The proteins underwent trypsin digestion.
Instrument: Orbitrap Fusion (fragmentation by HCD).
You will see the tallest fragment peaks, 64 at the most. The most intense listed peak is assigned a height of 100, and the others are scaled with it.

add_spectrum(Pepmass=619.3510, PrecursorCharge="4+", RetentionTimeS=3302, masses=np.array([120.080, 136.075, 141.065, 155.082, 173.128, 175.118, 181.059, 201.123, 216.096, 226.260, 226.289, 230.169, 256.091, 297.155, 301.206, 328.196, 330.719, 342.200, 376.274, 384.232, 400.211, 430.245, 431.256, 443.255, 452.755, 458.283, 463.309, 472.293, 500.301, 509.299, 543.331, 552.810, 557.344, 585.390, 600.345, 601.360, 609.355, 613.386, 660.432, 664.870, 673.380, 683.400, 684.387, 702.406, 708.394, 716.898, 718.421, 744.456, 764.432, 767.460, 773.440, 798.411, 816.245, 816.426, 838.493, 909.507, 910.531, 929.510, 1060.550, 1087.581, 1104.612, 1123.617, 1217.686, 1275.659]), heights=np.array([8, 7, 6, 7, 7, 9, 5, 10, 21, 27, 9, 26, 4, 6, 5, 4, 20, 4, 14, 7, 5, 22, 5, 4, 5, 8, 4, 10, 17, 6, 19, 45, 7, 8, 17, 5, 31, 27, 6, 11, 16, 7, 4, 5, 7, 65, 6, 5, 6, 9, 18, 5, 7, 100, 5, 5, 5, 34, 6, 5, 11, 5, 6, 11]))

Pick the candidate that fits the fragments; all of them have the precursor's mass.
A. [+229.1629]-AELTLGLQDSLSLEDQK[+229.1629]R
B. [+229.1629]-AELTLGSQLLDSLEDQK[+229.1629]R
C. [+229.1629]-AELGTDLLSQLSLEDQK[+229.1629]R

Option C.

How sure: confident, 99%
Peak assignments: y1 = 175.118, y3 = 660.432, y3++ = 330.719, y5++ = 452.755, y6++ = 509.299, y7 = 1104.612, y7++ = 552.810, y8 = 1217.686, y8++ = 609.355, y9++ = 673.380, y10++ = 716.898, y11++ = 773.440, y17++ = 1087.581, b1 = 301.206, b2 = 430.245, b3 = 543.331, b4 = 600.345, b6 = 816.426, b7 = 929.510, y9-NH3++ = 664.870, y10-NH3++ = 708.394, y11-H2O++ = 764.432, b6-H2O = 798.411, internal-LS-CO = 173.128, internal-LS = 201.123, internal-SQ = 216.096, internal-DLL = 342.200, intact tag = 230.169